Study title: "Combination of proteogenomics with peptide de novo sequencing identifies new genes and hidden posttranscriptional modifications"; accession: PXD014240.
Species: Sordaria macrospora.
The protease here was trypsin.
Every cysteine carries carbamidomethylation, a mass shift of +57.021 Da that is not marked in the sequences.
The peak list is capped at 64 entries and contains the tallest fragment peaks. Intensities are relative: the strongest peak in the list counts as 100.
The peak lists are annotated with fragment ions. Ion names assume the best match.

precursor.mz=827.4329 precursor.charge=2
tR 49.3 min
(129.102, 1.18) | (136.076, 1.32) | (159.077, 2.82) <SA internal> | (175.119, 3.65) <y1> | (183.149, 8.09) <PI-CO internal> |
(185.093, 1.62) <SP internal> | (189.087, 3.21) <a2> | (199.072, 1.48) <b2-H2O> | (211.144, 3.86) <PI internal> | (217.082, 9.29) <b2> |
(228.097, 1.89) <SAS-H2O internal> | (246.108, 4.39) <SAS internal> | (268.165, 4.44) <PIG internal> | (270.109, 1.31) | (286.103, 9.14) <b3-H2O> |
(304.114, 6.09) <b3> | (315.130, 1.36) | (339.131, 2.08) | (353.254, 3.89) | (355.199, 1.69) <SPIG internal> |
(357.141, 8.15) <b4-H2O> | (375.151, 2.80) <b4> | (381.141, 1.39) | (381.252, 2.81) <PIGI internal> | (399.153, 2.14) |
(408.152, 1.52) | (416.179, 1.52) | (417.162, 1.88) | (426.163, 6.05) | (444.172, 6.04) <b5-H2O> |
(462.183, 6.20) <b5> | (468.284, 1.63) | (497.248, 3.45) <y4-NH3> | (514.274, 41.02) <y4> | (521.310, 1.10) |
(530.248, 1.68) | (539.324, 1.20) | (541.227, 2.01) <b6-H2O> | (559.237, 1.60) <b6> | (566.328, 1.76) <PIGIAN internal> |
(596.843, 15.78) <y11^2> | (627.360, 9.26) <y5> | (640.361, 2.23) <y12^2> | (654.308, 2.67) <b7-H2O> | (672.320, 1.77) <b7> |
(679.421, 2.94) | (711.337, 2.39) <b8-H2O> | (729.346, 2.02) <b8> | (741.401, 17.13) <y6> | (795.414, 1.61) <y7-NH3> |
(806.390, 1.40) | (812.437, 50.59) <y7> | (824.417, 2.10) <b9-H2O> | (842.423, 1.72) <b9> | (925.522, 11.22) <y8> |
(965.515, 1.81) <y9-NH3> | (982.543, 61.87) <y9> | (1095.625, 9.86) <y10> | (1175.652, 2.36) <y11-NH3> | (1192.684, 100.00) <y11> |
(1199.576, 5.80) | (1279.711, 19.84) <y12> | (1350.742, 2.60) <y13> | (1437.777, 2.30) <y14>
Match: SESASPIGIANLPNQR
Probability: 0.99
Formula: C69H116N22O25
Precursor mass error: +1.8 ppm
Matched intensity: 92%
Bonds covered: 12 of 15
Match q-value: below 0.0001
Species: Sordaria macrospora
Peptide ends: one end was not made by the enzyme
Residues whose order the peaks leave open: S1-E2, P13-Q15